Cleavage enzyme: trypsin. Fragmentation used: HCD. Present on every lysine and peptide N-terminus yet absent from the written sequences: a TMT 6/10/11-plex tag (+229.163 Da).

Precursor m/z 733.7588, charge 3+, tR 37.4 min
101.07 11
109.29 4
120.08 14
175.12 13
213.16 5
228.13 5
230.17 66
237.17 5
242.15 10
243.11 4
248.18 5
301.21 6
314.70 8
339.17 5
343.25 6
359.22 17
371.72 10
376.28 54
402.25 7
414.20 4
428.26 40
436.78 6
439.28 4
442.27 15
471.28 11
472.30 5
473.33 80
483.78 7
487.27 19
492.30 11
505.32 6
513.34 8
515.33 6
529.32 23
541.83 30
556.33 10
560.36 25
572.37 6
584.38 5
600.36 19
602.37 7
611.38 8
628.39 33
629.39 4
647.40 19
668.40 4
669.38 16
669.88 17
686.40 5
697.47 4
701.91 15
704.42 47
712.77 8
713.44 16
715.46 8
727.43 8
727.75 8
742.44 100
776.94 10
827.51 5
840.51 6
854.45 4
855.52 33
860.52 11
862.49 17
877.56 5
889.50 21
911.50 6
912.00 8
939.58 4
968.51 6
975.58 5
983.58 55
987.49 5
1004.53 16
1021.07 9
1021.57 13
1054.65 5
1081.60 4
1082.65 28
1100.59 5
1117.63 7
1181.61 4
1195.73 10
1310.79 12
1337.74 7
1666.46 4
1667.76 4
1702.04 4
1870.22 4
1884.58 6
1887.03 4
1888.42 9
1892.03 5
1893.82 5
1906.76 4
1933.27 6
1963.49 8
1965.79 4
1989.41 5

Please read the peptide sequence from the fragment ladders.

The precursor ion at m/z 733.7588 carries charge 3+, so its neutral mass is 2198.255 Da.

y ions: C-terminus first, starting mass water plus a proton (19.018):
y1 376.28: +357.26 = K(+229.16)
y2 473.33: +97.05 = P
y3 560.36: +87.03 = S
y4 647.40: +87.04 = S
y5 704.42: +57.02 = G
y7 889.50: +185.08 = possibly A + N, or G + Q (order not shown)
y8 1004.53: +115.03 = D
Mass difference, last y ion to MH+: 1194.73 = a gap, not read here

b ions in order from the N-terminus, measured from a proton (1.007):
b1 359.22: +358.21 = E with the terminal +229.16
b2 472.30: +113.08 = L/I
b3 529.32: +57.02 = G
b4 628.39: +99.07 = V
b5 742.44: +114.05 = N
b6 855.52: +113.08 = L/I
b7 983.58: +128.06 = Q
b8 1082.65: +99.07 = V
b9 1195.73: +113.08 = L/I

From these steps alone: ELGVNLQVLD(185.08 Da)GSSPK. Each L may be isoleucine.

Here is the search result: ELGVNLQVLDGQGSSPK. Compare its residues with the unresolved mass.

The gap of 185.08 is GQ, calculated 185.080.
Peptide mass: 2198.231 Da (calculated).

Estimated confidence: confident
Annotation:
376.28: y(1)
473.33: y(2)
237.17: y(2)++
560.36: y(3)
647.40: y(4)
704.42: y(5)
889.50: y(7)
1004.53: y(8)
359.22: b(1)
472.30: b(2)
529.32: b(3)
628.39: b(4)
742.44: b(5)
855.52: b(6)
983.58: b(7)
1082.65: b(8)
1195.73: b(9)
629.39: y(4)-H2O
686.40: y(5)-H2O
987.49: y(8)-NH3
1100.59: y(9)-NH3
1054.65: a(8)
727.75: p-H2O+++
213.16: internal VL
242.15: internal LQ
414.20: internal LDGQ
101.07: imm. Q
230.17: tag ion